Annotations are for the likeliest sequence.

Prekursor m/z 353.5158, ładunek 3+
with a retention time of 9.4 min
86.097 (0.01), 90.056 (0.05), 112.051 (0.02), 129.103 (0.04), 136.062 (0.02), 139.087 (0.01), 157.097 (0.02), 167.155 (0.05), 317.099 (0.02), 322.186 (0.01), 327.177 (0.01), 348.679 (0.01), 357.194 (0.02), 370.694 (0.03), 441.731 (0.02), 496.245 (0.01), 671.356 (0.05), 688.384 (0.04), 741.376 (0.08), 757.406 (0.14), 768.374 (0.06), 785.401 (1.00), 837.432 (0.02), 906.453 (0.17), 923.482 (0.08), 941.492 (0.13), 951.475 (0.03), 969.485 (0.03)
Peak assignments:
* 90.056 = y1
* 671.356 = b5
* 785.401 = b6
* 441.731 = b7^2+
* 969.485 = b8
* 327.177 = b5-18^2+
* 768.374 = b6-17
* 951.475 = b8-18
* 757.406 = a6
* 941.492 = a8
Potential peptides: {"RERQTNPSA": 0.99}
Modifications: none
Calculated monoisotopic mass: 1057.5265 Da
Neutral mass: 1057.526 Da
Order not shown by the fragments: R1-T5

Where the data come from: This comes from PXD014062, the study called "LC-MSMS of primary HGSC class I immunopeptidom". This sample is of Homo sapiens origin. Conditions of this sample: material: ovarian tumor tissue; clinical group: high-grade serous ovarian carcinoma; extract: MHC class I immunoprecipitated peptides (W6/32). Take into account that no protease digestion was applied to these peptides. Instrument used: Q Exactive HF.